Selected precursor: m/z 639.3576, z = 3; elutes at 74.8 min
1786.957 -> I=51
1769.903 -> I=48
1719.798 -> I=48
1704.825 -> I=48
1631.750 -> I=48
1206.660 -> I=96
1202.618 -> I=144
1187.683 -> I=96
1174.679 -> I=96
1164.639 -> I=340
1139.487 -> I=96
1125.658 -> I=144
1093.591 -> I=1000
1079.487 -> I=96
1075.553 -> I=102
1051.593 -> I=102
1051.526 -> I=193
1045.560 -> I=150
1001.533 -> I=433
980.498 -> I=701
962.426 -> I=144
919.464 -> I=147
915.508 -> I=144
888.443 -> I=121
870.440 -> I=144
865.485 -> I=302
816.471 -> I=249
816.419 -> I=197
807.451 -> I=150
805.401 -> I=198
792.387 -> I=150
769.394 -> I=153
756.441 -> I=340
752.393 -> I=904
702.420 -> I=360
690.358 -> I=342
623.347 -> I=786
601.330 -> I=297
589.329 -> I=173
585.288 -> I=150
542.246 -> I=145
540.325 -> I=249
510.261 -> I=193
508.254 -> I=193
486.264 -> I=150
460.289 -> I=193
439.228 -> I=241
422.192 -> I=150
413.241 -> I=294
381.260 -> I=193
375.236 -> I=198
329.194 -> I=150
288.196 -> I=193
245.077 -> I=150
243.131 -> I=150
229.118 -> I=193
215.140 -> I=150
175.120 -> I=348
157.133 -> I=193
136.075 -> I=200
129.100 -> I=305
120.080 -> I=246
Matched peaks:
175.12,y1 +R
460.29,y4 +ITA
589.33,y5 +E
702.42,y6 +L
816.47,y7 +N
915.51,y8 +V
1125.66,y10 +PL
690.36,b6
888.44,b8 +TP
1001.53,b9 +L
329.19,y3-H2O
807.45,y14-NH3^2
870.44,b8-H2O
120.08,imm F
Assignment: GLDFEKTPLVNLEITAR (very strong)
Mods: none; Molecular formula: C86H142N22O27; Mass error: +4.9 ppm; Explained intensity: 23%; Cleavages seen: 9 of 16; Precursor neutral mass: 1915.051 Da

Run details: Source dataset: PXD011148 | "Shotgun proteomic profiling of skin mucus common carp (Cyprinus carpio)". Source species: Cyprinus carpio. Sample conditions: material: skin mucus; treatment: Ichthyophthirius multifiliis exposure by cohabitation; time: 9 days post-exposure; group: exposed 9 days. Protease for the digest: trypsin. Measurements were performed with TripleTOF 5600 as the instrument.